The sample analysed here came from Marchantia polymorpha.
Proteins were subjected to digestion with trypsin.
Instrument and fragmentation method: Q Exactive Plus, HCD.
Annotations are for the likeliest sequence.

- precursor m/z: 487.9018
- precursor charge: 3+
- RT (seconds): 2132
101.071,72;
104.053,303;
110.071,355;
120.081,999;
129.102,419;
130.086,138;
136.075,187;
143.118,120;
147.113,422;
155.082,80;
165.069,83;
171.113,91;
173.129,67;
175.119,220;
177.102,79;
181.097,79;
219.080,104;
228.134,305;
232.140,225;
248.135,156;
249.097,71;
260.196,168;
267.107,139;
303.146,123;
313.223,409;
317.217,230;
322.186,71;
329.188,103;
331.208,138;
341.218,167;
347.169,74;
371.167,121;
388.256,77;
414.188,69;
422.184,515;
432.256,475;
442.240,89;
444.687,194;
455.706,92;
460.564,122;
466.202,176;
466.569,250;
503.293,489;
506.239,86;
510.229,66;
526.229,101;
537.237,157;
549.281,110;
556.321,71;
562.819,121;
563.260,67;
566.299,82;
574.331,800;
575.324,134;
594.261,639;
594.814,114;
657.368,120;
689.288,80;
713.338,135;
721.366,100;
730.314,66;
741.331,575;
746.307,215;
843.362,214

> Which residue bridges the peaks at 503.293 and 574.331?
The interval measures 71.038 and matches alanine (A), residue mass 71.037.

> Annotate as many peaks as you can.
175.119 y1 | 232.140 y2 | 331.208 y3 | 432.256 y4 | 503.293 y5 | 574.331 y6 | 721.366 y7 | 267.107 b2 | 466.202 b4 | 537.237 b5 | 594.261 b6 | 741.331 b7 | 371.167 b7^2+ | 444.687 b8^2+ | 556.321 y6-H2O | 657.368 y7-CH4SO | 249.097 b2-H2O | 713.338 a7 | 466.569 prec-CH4SO^3+ | 219.080 int. M[+15.9949]A | 347.169 int. AAGF | 101.071 imm. Q | 104.053 imm. M | 110.071 imm. H | 120.081 imm. F

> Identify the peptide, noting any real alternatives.
#1 HEQAAGFM[+15.9949]AATVGR, 99%

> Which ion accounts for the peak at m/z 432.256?
m/z 432.256 = y4; the last 4 residues (TVGR), charge 1+.

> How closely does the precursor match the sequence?
The theoretical value, m/z 487.9016, yields a relative error of +0.4 ppm.

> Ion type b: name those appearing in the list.
b2, b4, b5, b6, b7 and b8.